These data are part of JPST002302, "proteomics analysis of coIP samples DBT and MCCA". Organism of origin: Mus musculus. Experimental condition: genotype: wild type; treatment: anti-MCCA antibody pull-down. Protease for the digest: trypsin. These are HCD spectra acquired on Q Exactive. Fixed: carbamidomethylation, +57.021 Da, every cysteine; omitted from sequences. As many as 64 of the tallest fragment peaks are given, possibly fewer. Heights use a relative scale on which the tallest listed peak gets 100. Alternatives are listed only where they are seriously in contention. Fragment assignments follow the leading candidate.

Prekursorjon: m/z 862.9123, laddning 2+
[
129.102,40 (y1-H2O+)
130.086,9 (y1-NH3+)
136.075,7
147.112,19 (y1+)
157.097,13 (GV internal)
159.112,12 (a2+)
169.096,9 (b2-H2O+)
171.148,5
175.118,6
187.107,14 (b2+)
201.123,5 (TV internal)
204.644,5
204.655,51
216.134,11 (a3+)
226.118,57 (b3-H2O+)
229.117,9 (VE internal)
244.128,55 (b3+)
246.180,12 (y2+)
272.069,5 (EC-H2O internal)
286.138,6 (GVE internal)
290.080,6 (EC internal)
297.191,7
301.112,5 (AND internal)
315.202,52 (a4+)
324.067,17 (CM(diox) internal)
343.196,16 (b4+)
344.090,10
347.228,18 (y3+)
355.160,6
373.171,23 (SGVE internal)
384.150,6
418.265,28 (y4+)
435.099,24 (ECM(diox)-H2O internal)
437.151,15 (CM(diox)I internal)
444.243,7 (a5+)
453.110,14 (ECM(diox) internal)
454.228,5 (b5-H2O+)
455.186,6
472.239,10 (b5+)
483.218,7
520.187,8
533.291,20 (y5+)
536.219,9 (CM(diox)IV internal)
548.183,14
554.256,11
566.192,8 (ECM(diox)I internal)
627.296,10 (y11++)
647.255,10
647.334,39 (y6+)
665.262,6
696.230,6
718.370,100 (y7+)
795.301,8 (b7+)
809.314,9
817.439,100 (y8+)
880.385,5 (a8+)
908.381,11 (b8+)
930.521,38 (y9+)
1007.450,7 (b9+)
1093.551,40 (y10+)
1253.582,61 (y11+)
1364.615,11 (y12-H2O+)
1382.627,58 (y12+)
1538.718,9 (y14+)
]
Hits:
1) VSGVECM(diox)IVANDATVK: strong
Modified residues: dioxidation on M7; Precursor error: -1.2 ppm; Intensity explained: 86%; Bond coverage: 14 of 15; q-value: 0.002; Species: Mus musculus; Stretches of unproven order: V1-S2